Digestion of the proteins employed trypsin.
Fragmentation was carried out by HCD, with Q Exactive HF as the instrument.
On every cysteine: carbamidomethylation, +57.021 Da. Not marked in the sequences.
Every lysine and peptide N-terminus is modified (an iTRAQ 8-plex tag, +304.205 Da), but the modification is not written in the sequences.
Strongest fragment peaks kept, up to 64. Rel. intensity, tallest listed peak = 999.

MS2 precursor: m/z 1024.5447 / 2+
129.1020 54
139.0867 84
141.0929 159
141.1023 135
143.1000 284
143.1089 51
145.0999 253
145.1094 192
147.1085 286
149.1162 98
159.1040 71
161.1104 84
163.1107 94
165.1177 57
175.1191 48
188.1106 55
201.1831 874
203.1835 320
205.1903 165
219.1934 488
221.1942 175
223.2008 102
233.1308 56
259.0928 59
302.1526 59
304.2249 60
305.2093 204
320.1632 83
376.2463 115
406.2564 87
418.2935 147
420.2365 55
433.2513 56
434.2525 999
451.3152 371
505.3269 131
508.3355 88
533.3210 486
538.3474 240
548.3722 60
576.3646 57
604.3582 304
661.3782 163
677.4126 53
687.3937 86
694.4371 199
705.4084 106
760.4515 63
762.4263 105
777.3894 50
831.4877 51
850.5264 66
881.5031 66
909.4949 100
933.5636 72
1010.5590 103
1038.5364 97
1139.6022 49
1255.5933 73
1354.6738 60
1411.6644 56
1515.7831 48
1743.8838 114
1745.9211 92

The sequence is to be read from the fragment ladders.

Neutral mass 2047.075 Da (precursor m/z 1024.5447, 2+).

The y series is read from the C-terminus and starts from water plus a proton (19.018):
y1 451.3152: +432.2974 = K(+304.21)
y2 538.3474: +87.0322 = S
y ion 694.4371: +156.0897 = a mass that would fit R, or G + V
y ion 850.5264: +156.0893 = a mass that would fit R, or G + V
y ion 1010.5590: +160.0326 = C(+57.02)
y ion 1139.6022: +129.0432 = E
y ion 1515.7831: +376.1809 = a stretch of undetermined residues
Going from the last y ion to the whole peptide (MH+): 532.30 = a mass that would fit D + L/I, or E + V, or M + P, or N + N, after taking off the terminal +304.21

b series from the N-terminal end, starting value H+ (1.007):
b1 434.2525: +433.2452 = E with the terminal +304.21
b2 533.3210: +99.0685 = V
b3 604.3582: +71.0372 = A
b4 705.4084: +101.0502 = T
b5 762.4263: +57.0179 = G
b6 909.4949: +147.0686 = F
b7 1038.5364: +129.0415 = E
b9 1255.5933: +217.0569 = a mass that would fit C(+57.02) + G
b11 1411.6644: +156.0711 = a mass that would fit G + V
Mass difference, last b ion to MH+ minus H2O: 618.41 = a stretch of undetermined residues

The complement of y 850.5264 lies 57.03 from b 1255.5933: G
The complement of y 694.4371 lies 99.06 from b 1255.5933: V
The complement of y 694.4371 lies 57.01 from b 1411.6644: G
The complement of y 538.3474 lies 99.08 from b 1411.6644: V

The peptide comes out as EVATGFECGVGVSK, calculated mass 2047.087 Da.

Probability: 99%
Fragment assignments: {"451.3152": "y1", "538.3474": "y2", "694.4371": "y4", "850.5264": "y6", "1010.5590": "y7", "1139.6022": "y8", "1515.7831": "y12", "434.2525": "b1", "533.3210": "b2", "604.3582": "b3", "705.4084": "b4", "762.4263": "b5", "909.4949": "b6", "1038.5364": "b7", "1255.5933": "b9", "1411.6644": "b11", "677.4126": "y4-17", "687.3937": "b4-18", "406.2564": "a1", "505.3269": "a2", "576.3646": "a3", "881.5031": "a6", "305.2093": "intact tag"}